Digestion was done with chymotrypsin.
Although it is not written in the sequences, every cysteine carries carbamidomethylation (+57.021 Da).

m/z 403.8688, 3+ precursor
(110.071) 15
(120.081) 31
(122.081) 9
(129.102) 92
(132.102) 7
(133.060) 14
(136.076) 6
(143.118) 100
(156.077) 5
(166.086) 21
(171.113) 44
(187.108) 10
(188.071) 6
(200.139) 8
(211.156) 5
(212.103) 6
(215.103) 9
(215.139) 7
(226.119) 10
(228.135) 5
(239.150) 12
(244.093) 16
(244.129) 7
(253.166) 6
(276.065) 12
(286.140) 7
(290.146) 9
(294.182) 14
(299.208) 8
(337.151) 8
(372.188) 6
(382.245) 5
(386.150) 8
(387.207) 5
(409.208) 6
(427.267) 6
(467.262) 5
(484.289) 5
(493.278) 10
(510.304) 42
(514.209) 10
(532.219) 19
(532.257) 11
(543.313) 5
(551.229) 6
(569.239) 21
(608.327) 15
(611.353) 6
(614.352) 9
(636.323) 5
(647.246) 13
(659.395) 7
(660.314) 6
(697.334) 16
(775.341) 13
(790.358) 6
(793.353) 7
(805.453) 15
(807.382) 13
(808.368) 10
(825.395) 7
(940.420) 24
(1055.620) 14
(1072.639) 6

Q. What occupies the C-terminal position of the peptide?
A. F = phenylalanine.

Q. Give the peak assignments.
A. 166.086 y1 +F; 294.182 y2 +K; 409.208 y3 +D; 569.239 y4 +C; 697.334 y5 +K; 825.395 y6 +Q; 940.420 y7 +D; 171.113 b2 +VA; 551.229 y4-H2O; 807.382 y6-H2O; 808.368 y6-NH3; 143.118 a2; 286.140 int. AVD; 372.188 int. DQK; 532.219 int. DQKC; 532.257 int. KCDK; 120.081 imm F

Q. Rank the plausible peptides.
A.
1) VAVDQKCDKF 99%

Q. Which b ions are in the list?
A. b2.

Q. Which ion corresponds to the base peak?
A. m/z 143.118 is assigned as a2, that is, the first 2 residues (VA), charge 1+, minus CO.

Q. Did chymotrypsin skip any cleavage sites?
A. No site was missed.

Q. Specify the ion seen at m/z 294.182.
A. It is y2 at m/z 294.182: the last 2 residues (KF), charge 1+.